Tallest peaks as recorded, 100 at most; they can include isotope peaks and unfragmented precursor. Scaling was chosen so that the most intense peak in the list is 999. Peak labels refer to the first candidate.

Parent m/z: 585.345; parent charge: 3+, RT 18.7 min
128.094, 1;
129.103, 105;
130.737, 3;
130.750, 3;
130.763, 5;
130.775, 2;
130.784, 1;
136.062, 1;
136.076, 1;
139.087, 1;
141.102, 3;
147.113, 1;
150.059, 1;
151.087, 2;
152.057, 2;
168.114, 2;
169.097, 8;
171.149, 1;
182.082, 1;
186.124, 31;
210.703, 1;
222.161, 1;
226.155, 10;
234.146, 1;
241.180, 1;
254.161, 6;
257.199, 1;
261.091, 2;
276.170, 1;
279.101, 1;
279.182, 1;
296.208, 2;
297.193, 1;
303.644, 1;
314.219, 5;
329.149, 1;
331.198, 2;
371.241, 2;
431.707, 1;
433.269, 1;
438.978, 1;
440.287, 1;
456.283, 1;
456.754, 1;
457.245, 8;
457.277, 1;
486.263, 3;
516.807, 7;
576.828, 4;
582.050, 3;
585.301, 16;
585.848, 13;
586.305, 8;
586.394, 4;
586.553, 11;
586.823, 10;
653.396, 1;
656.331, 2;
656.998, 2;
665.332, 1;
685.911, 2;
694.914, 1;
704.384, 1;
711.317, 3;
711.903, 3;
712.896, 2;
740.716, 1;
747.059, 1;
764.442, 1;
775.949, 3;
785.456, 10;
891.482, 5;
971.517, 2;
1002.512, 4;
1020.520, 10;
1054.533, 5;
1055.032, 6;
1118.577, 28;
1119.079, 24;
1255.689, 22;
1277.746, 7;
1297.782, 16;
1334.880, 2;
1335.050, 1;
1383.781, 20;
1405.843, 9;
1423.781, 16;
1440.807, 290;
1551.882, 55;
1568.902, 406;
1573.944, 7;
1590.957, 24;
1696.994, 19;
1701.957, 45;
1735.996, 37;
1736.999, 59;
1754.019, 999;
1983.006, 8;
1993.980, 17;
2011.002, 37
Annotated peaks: Imm-Y = 136.076 | b2-H2O = 168.114 | b2-NH3 = 169.097 | y1 = 182.082 | b2 = 186.124 | b3-H2O = 296.208 | b3-NH3 = 297.193 | b3 = 314.219 | y2 = 329.149 | b4 = 371.241 | y3 = 457.245 | y12-H2O^2 = 711.903 | y13-H2O^2 = 775.949 | y10 = 1255.689 | b12 = 1297.782 | y11 = 1383.781 | y12-NH3 = 1423.781 | y12 = 1440.807 | y13-NH3 = 1551.882 | y13 = 1568.902 | y14 = 1696.994 | precursor = 1754.019
Matches:
1) GKKGKVGKSRRDKFY, 0.90
PTMs: none | Elemental formula: C78H132N26O20 | Bond coverage: 8 of 14 | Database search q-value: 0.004 | Species: Homo sapiens

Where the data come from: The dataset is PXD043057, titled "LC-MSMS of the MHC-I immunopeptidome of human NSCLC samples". The sample was prepared from Homo sapiens. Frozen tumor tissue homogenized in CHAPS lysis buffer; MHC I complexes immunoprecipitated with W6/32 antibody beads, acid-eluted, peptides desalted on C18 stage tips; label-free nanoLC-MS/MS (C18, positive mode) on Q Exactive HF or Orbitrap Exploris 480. The sample: material: lung tumor tissue; clinical group: non-small cell lung carcinoma; extract: MHC class I immunoprecipitation (W6/32), eluted peptides. No protease was used to prepare these peptides.